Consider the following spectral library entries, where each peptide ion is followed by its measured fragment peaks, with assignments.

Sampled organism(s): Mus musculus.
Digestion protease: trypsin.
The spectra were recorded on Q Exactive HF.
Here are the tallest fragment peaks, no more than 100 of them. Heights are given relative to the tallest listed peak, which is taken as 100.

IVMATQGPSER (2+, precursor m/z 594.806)
84.045	17	immonium E-H2O
84.081	34	?
86.097	100	immonium L/I
102.055	16	immonium E
110.072	29	?
112.051	13	?
120.081	25	?
129.102	75	?
130.086	23	?
136.063	10	?
136.076	43	?
147.113	41	?
162.941	11	?
173.128	21	?
175.119	23	y1
185.165	100	a2
193.097	22	?
200.139	26	?
213.160	50	b2
217.284	24	?
230.112	12	internal-TQ
234.145	15	?
240.131	10	?
251.147	12	?
258.144	19	?
272.653	11	?
276.155	15	?
292.164	11	?
302.679	10	?
350.181	14	?
385.090	23	?
391.194	14	y3
457.020	12	?
481.246	13	?
488.237	15	?
542.758	12	?
545.269	44	y5
585.799	15	p-H2O^2
631.386	12	?
672.354	19	?
673.328	26	y6
774.374	41	y7
845.405	47	y8
976.451	89	y9
P(correct): 99%